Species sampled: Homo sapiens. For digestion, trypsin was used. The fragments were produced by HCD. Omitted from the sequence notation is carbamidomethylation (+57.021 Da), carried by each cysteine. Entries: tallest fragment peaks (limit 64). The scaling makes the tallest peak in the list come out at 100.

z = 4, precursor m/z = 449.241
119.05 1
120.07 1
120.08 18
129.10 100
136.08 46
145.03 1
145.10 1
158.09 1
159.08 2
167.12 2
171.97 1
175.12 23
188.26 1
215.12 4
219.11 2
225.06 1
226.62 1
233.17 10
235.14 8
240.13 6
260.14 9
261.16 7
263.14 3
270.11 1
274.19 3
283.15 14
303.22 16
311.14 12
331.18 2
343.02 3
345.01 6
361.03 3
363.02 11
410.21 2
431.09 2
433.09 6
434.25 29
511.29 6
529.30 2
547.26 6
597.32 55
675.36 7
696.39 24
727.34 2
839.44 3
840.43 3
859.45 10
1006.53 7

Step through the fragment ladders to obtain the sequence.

Taking the precursor at m/z 449.241 with its charge of 4+, we get a neutral mass of 1792.935 Da.

Start at 19.018 (water plus a proton) and follow the y series from the C-terminus:
y1 175.12: +156.10 = R
y2 303.22: +128.10 = K
y3 434.25: +131.03 = M
y4 597.32: +163.07 = Y
y5 696.39: +99.07 = V
y6 859.45: +163.06 = Y
y7 1006.53: +147.08 = F
Remainder from the last y ion to MH+: 787.41 = an unassigned stretch

The b series is read from the N-terminus and starts from a proton (1.007):
b2 260.14: +259.13 = a gap that could be K + M
b3 331.18: +71.04 = A
b5 547.26: +216.08 = a gap that could be D + T, or E + S
b6 675.36: +128.10 = K

Across the two ladders, b 675.36 to the complement of y 1006.53: 113.06 = L/I

Result: [gap 259.13]A[gap 216.08]KLFYVYMKR, incomplete where a mass is shown. Each L may be isoleucine.

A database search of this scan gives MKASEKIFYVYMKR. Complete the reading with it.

MK accounts for the 259.13 gap (calc. 259.135).
SE accounts for the 216.08 gap (calc. 216.075).
Peptide mass: 1792.937 Da (calculated).

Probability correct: 98%
Annotated peaks: 175.12 = y1; 303.22 = y2; 434.25 = y3; 597.32 = y4; 696.39 = y5; 859.45 = y6; 1006.53 = y7; 260.14 = b2; 331.18 = b3; 547.26 = b5; 675.36 = b6; 158.09 = y1-NH3; 159.08 = internal AS; 233.17 = internal IF-CO; 235.14 = internal YV-CO; 261.16 = internal IF; 263.14 = internal YV; 283.15 = internal FY-CO; 311.14 = internal FY; 120.08 = imm. F; 136.08 = imm. Y